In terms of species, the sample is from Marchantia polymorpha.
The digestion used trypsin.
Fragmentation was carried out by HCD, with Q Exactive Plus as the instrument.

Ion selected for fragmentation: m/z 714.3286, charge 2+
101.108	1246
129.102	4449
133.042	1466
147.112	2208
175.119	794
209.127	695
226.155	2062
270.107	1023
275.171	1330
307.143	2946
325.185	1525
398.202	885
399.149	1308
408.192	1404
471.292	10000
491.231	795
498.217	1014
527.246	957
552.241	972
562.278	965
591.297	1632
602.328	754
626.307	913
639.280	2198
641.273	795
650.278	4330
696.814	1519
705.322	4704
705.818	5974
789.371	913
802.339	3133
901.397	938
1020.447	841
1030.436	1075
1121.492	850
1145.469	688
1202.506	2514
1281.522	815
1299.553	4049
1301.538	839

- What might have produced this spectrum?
  1. KPGDEVYSGSTC[Carbamidomethyl]K (almost certain)

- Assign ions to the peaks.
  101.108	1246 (a1)
129.102	4449 (y1-H2O)
133.042	1466 (imm(C(cam)))
147.112	2208 (y1)
175.119	794 (unknown)
209.127	695 (b2-NH3)
226.155	2062 (b2)
270.107	1023 (internal PGD)
275.171	1330 (unknown)
307.143	2946 (y2)
325.185	1525 (unknown)
398.202	885 (b4)
399.149	1308 (internal PGDE)
408.192	1404 (y3)
471.292	10000 (unknown)
491.231	795 (unknown)
498.217	1014 (internal PGDEV)
527.246	957 (b5)
552.241	972 (y5)
562.278	965 (unknown)
591.297	1632 (unknown)
602.328	754 (unknown)
626.307	913 (b6)
639.280	2198 (y6)
641.273	795 (b12++)
650.278	4330 (y12++)
696.814	1519 (unknown)
705.322	4704 (p-H2O++)
705.818	5974 (p-NH3++)
789.371	913 (b7)
802.339	3133 (y7)
901.397	938 (y8)
1020.447	841 (b10)
1030.436	1075 (y9)
1121.492	850 (b11)
1145.469	688 (y10)
1202.506	2514 (y11)
1281.522	815 (b12)
1299.553	4049 (y12)
1301.538	839 (unknown)